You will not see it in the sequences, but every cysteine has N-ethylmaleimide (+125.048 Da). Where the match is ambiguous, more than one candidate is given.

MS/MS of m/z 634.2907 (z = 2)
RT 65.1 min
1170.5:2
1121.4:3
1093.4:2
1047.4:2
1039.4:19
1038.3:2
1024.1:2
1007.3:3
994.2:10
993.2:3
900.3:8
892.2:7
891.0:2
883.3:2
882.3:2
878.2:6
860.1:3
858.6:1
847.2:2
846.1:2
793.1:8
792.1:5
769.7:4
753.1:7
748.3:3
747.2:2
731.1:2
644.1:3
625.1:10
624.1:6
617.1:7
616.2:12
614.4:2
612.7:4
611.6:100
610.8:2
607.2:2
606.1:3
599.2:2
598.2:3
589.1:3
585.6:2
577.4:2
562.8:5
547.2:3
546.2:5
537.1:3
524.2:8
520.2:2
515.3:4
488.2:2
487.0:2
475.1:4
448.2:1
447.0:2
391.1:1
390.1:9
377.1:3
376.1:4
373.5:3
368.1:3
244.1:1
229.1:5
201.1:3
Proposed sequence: GYFFESFSQR, very strong, 99%
Elemental formula: C60H78N14O17 | Monoisotopic mass: 1266.5669 Da | Share of listed intensity explained: 22% | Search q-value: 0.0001 | Observed mass: 1266.567 Da
Peak labels:
368.1 → b3+
390.1 → y3+
391.1 → y3+ M+1
487.0 → a4+
524.2 → y8++
537.1 → y4+
616.2 → a5+
624.1 → y5+
625.1 → p-H2O++
644.1 → b5+
731.1 → b6+
878.2 → b7+
882.3 → y7-H2O+
900.3 → y7+
1093.4 → b9+

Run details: Digestion: trypsin. Which instrument and fragmentation? Orbitrap Fusion Lumos and CID. MS2 resolution: low (0.5 m/z tolerance).